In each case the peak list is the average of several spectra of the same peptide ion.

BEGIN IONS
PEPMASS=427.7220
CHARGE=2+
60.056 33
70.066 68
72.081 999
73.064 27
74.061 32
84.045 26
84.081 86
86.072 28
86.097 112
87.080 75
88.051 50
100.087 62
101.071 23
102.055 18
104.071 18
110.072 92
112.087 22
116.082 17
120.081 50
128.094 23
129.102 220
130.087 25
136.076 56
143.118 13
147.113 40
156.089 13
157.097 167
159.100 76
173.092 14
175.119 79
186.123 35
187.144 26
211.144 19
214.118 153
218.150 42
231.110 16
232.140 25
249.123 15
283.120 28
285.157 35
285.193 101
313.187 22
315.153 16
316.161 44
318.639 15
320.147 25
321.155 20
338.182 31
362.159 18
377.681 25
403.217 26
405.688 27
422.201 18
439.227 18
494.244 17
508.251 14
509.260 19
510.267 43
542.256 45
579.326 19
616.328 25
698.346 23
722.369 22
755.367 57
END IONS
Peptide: VGGV[Dioxidation]ATYR 99%
Mods: dioxidation on V4 | Formula: C36H59N11O13 | Calculated monoisotopic mass: 853.4294 Da | Matched intensity: 54% | Backbone bonds with an ion: 7 of 7 | Source protein: Outer membrane porin F (ompF, P02931) | Position in protein: 155-162
Ion assignments:
72.081: imm V
129.102: a2
157.097: b2
214.118: b3
175.119: y1
755.367: y7
136.076: imm Y
510.267: y4
186.123: a3
74.061: imm T
338.182: y2
698.346: y6
112.087: imm R-NH3
422.201: y3-NH3
439.227: y3
173.092: int(AT)

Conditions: Sample source (organism): Escherichia coli. Precursor fragmentation: HCD.